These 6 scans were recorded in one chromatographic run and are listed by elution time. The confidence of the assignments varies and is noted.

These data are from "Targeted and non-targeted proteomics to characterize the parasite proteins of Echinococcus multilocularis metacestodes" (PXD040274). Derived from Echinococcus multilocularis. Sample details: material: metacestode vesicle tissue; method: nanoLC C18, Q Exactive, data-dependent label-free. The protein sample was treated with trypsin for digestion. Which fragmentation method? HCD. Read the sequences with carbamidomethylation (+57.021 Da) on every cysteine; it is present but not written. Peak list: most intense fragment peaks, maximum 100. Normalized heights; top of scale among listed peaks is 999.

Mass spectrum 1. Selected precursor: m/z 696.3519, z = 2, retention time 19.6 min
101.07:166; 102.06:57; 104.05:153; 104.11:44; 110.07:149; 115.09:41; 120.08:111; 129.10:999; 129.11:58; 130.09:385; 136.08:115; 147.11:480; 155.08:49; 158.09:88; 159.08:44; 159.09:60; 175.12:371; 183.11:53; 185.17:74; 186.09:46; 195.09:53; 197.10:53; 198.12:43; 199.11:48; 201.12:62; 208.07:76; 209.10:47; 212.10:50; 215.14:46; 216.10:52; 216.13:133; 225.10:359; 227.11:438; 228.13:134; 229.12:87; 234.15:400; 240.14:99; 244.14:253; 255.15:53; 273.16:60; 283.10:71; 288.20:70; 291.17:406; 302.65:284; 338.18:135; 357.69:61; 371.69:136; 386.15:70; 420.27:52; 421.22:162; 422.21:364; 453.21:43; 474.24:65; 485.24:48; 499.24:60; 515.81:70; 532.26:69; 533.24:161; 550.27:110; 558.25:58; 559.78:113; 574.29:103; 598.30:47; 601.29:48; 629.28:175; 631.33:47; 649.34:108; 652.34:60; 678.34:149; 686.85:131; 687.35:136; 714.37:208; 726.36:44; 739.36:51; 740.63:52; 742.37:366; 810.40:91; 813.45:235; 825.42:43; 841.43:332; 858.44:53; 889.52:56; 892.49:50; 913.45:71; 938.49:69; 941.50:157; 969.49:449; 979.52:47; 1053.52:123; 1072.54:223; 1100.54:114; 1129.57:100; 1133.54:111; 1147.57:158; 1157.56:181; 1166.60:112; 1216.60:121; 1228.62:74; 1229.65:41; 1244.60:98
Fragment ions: 101.07 imm(Q); 104.05 imm(M); 129.10 y1-H2O; 129.11 imm(R); 130.09 y1-NH3; 147.11 y1; 155.08 PG internal; 216.13 y2-H2O; 227.11 b2-NH3; 228.13 VQ internal; 234.15 y2; 244.14 b2; 273.16 y3-H2O; 291.17 y3; 371.69 b7(2+); 386.15 PGCA internal; 421.22 b8(2+); 422.21 y4; 485.24 b9(2+); 499.24 PGCAI internal; 532.26 y5-H2O; 533.24 y5-NH3; 550.27 y5; 558.25 b5; 574.29 y11(2+); 598.30 PGCAIV internal; 601.29 a6; 629.28 b6; 631.33 y6-H2O; 649.34 y6; 652.34 y12(2+); 686.85 precursor-H2O(2+); 687.35 precursor-NH3(2+); 714.37 a7; 742.37 b7; 813.45 a8; 841.43 b8; 941.50 a9; 969.49 b9; 1072.54 a10; 1100.54 b10; 1129.57 y11-H2O; 1147.57 y11; 1157.56 b11; 1216.60 a12; 1244.60 b12
Top candidate: SRPGCAIVQMGSK via the M+1 peak
Estimated probability: 99%
Formula: C56H99N19O18S2
Theoretical neutral mass: 1389.6857 Da
Protein's organism: Echinococcus multilocularis

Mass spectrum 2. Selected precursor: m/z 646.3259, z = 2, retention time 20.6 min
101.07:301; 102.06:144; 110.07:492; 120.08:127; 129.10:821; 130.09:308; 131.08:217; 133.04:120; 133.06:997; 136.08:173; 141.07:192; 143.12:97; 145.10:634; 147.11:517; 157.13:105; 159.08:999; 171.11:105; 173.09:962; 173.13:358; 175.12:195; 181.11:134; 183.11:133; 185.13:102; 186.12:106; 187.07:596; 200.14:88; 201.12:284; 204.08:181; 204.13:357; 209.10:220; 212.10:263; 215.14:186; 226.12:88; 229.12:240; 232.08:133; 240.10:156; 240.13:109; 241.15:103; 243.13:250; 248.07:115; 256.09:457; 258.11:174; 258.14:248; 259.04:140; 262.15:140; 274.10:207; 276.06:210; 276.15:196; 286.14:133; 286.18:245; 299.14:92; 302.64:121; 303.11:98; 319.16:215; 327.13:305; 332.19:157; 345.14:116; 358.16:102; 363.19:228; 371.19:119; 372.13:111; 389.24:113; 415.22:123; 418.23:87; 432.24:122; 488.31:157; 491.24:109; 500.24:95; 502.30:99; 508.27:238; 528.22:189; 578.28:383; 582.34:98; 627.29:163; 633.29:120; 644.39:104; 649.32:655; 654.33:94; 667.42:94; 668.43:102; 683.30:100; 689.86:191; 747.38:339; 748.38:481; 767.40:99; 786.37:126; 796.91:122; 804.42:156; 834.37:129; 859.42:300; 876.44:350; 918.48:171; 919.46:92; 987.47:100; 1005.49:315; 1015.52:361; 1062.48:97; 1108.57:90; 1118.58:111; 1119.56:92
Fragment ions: 129.10 y1-H2O; 130.09 y1-NH3; 133.04 imm(C(cam)); 147.11 y1; 173.13 a2; 183.11 b2-H2O; 186.12 y2-H2O; 201.12 b2; 204.13 y2; 240.13 b3-H2O; 258.14 b3; 332.19 y4; 502.30 y6
Top candidate: SIGSNCAVAVAGGK via the M+1 peak
Estimated probability: 70%

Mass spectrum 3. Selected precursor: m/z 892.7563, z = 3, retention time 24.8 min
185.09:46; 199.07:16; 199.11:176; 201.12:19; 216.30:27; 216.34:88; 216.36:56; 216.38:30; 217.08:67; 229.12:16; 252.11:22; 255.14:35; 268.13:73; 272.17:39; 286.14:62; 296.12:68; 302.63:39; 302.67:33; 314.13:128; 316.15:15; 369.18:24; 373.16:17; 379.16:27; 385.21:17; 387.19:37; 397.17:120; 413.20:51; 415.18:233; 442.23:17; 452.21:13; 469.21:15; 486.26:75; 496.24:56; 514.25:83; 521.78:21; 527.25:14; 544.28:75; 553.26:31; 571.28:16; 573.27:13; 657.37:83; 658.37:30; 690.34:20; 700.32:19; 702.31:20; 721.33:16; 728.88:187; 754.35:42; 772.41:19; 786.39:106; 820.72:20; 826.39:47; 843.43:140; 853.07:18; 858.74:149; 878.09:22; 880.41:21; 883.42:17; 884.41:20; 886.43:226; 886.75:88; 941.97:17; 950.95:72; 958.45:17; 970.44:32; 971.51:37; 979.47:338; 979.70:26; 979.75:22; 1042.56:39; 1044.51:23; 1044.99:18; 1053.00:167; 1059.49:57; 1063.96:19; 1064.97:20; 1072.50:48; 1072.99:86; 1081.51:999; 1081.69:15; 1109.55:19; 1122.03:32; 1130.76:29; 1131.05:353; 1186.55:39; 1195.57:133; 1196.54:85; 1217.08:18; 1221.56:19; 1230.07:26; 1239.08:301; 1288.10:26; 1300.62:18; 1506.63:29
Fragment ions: 185.09 PS internal; 199.07 SE-H2O internal; 199.11 b2; 201.12 EV-CO internal; 217.08 SE internal; 229.12 EV internal; 255.14 y2-NH3; 268.13 b3-H2O; 272.17 y2; 286.14 b3; 296.12 PSE-H2O internal; 314.13 PSE internal; 316.15 SEV internal; 387.19 a4; 397.17 b4-H2O; 413.20 PSEV internal; 415.18 b4; 486.26 a5; 496.24 b5-H2O; 514.25 b5; 521.78 y11(2+); 527.25 y6-NH3; 544.28 y6; 553.26 b6-H2O; 571.28 b6; 657.37 y7; 700.32 b7-H2O; 728.88 y14(2+); 786.39 y15(2+); 826.39 y24(3+); 843.43 y9; 858.74 y25(3+); 886.43 y17(2+); 886.75 precursor-NH3(3+); 950.95 y18(2+); 970.44 y19-H2O(2+); 979.47 y19(2+); 1042.56 y11; 1053.00 y20(2+); 1072.50 y21-H2O(2+); 1072.99 y21-NH3(2+); 1081.51 y21(2+); 1122.03 y22-H2O(2+); 1131.05 y22(2+); 1186.55 y23-H2O(2+); 1195.57 y23(2+); 1230.07 y24-H2O(2+); 1239.08 y24(2+)
Top candidate: TPSEVGFGEAEDREEAKGEIGGGTPR via the M+1 peak
Estimated probability: 99%
Formula: C111H175N33O44
Theoretical neutral mass: 2674.2471 Da
Protein's organism: Echinococcus multilocularis

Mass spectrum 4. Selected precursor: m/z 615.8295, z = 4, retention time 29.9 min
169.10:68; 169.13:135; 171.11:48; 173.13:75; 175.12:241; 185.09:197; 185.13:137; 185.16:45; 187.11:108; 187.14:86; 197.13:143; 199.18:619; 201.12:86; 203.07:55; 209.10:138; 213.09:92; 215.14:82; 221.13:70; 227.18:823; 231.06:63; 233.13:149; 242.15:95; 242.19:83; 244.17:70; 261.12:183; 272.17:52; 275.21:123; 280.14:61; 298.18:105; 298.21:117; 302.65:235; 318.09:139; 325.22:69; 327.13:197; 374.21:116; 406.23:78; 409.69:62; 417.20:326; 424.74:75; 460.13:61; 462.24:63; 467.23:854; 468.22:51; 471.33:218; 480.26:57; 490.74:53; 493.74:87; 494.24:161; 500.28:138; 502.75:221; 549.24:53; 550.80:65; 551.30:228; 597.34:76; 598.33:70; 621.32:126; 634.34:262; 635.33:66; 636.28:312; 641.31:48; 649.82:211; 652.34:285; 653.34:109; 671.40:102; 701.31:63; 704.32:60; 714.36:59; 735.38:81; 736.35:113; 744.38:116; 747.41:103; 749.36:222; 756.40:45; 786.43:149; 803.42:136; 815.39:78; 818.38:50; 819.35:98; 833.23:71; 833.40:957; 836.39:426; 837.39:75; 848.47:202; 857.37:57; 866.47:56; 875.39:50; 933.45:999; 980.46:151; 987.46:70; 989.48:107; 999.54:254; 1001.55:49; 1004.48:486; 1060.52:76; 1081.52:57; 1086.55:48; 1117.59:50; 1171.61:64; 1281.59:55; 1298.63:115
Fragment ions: 203.07 a2; 231.06 b2; 244.17 y2; 460.13 b4; 500.28 y9(2+); 550.80 y10(2+); 551.30 y10(2+) iso1; 597.34 y5-H2O; 634.34 y12-NH3(2+); 701.31 b6; 803.42 y7; 857.37 b8-H2O; 999.54 y9; 1171.61 y11
Top candidate: DDNDKISSISVIATPVSTENKPK via the M+2 peak
Estimated probability: 80%

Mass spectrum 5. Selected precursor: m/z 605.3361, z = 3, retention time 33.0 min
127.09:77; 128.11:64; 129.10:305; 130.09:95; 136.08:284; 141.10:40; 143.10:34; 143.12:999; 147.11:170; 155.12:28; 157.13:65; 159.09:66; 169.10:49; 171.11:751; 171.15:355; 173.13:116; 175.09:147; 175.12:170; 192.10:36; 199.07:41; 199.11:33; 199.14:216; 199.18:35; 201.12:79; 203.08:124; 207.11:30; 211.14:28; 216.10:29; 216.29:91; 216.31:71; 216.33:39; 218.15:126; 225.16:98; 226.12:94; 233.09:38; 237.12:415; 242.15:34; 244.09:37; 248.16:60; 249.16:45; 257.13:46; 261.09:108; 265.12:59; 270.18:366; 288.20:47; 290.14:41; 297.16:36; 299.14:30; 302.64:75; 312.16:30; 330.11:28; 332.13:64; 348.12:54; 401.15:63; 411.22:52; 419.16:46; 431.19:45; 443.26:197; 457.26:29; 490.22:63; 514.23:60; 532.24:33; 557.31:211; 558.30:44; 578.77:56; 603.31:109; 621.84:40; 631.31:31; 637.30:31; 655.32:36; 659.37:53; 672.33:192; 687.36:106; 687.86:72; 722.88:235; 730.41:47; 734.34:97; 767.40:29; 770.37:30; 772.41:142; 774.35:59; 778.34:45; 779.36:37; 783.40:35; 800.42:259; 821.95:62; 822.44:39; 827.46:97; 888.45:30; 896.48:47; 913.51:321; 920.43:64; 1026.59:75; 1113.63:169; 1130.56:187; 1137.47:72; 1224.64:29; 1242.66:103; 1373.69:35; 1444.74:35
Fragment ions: 129.10 y1-H2O; 130.09 y1-NH3; 143.12 a2; 147.11 y1; 171.11 b2; 171.15 VV-CO internal; 175.09 AM-CO internal; 199.14 VV internal; 201.12 y2-NH3; 203.08 AM internal; 218.15 y2; 226.12 PQ internal; 233.09 ME-CO internal; 261.09 ME internal; 270.18 b3; 297.16 PQA internal; 330.11 MES-H2O internal; 332.13 AME internal; 348.12 MES internal; 419.16 AMES internal; 431.19 VAME internal; 443.26 y4; 457.26 y8(2+); 557.31 y5; 621.84 y11(2+); 672.33 y6; 687.36 y12(2+); 722.88 y13(2+); 772.41 y14(2+); 783.40 y7-NH3; 800.42 y7; 821.95 y15(2+); 896.48 y8-NH3; 913.51 y8; 1026.59 y9; 1113.63 y10; 1242.66 y11; 1373.69 y12; 1444.74 y13
Top candidate: AVVVAMESIIKDNPQAK via the M+1 peak
Estimated probability: 99%
Formula: C79H137N21O25S
Theoretical neutral mass: 1811.9815 Da
Protein's organism: Echinococcus multilocularis

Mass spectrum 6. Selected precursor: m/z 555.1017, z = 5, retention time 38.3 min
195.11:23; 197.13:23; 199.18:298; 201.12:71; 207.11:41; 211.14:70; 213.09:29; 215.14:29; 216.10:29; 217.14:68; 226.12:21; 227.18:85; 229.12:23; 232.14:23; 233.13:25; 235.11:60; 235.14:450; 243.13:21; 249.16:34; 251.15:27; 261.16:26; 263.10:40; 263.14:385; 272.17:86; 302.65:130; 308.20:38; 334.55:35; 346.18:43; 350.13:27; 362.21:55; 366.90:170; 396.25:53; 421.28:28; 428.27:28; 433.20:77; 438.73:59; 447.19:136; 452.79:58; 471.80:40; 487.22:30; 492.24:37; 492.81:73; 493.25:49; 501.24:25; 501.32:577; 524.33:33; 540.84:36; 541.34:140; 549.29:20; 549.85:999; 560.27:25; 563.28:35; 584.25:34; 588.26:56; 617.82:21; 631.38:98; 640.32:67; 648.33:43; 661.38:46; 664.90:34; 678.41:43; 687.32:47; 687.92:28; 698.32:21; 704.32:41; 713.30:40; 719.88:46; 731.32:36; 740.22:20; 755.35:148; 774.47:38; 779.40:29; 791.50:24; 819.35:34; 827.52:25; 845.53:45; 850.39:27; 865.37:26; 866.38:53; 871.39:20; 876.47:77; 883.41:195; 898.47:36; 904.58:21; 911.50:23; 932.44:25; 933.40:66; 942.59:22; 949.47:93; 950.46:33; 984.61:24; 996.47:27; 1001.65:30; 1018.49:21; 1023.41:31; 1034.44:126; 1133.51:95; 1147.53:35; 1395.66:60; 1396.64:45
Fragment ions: 195.11 PP internal; 199.18 LL-CO internal; 201.12 VT internal; 207.11 SF-CO internal; 211.14 PL internal; 216.10 TN internal; 227.18 LL internal; 229.12 DL internal; 235.11 SF internal; 235.14 a2; 251.15 LH internal; 263.10 FD internal; 263.14 b2; 272.17 y2; 308.20 PPL internal; 334.55 y8(3+); 350.13 SFD internal; 362.21 b3; 366.90 y9(3+); 396.25 y6(2+); 421.28 PPLL internal; 428.27 y3; 447.19 PSFD internal; 452.79 y7(2+); 487.22 NDKE internal; 492.81 y8-NH3(2+); 501.32 y8(2+); 524.33 y4-NH3; 541.34 y9-NH3(2+); 549.85 y9(2+); 560.27 b5-NH3; 631.38 y10(2+); 661.38 y5-NH3; 678.41 y5; 687.92 y11(2+); 698.32 b12(2+); 774.47 y6-NH3; 791.50 y6; 904.58 y7; 932.44 b8-NH3; 949.47 b8; 984.61 y8-NH3; 1001.65 y8; 1395.66 b12
Top candidate: VYVTNDKEPSFDLYPPLLHLRPR via the M+2 peak
Estimated probability: 98%
Formula: C129H197N33O35
Theoretical neutral mass: 2768.4650 Da
Protein's organism: Echinococcus multilocularis